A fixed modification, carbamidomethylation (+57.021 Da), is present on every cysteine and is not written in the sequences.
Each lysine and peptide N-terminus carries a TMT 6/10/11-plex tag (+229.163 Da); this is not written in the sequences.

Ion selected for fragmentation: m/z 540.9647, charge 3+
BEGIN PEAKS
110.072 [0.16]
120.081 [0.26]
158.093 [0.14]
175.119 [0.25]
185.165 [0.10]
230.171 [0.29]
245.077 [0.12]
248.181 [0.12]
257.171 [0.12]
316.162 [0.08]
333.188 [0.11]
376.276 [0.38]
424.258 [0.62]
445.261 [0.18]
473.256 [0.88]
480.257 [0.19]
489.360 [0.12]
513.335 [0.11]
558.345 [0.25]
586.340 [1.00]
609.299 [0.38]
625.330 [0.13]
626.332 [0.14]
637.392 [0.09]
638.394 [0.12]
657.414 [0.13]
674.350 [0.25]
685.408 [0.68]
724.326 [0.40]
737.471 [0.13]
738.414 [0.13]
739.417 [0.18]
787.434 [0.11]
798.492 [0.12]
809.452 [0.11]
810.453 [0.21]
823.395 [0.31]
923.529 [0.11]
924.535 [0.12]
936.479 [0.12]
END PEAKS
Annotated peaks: y1 175.119; y3 333.188; y4 480.257; y5 609.299; y6 724.326; y7 823.395; y8 936.479; b3 473.256; b4 586.340; b5 685.408; b6 798.492; y1-NH3 158.093; y3-NH3 316.162; a3 445.261; a4 558.345; a5 657.414; DE internal 245.077; imm. F 120.081; cleaved tag 230.171
Likeliest peptide: GGEIVIVDEFTGR, 99%
Modifications: only the fixed ones
Chemical formula: C69[13C]4H118N17[15N]O23
Precursor error: +0.1 ppm
Share of listed intensity explained: 63%
Backbone bonds with an ion: 9 of 12
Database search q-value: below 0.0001
From protein: Protein translocase subunit SecA (secA, Q55357)
Residues: 325-337
Species: Synechococcus elongatus
Neutral mass: 1619.872 Da

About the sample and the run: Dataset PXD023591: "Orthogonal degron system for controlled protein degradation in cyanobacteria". Source species: Synechococcus elongatus PCC 7942 = FACHB-805. The sample: strain: PCC 7942; method: TMT labelling, nanoLC-MS/MS Q Exactive HF-X, HCD DDA; mixed conditions: uninduced, 2 h induced, 4 h induced degron system (3 replicates each). Cleaved with trypsin.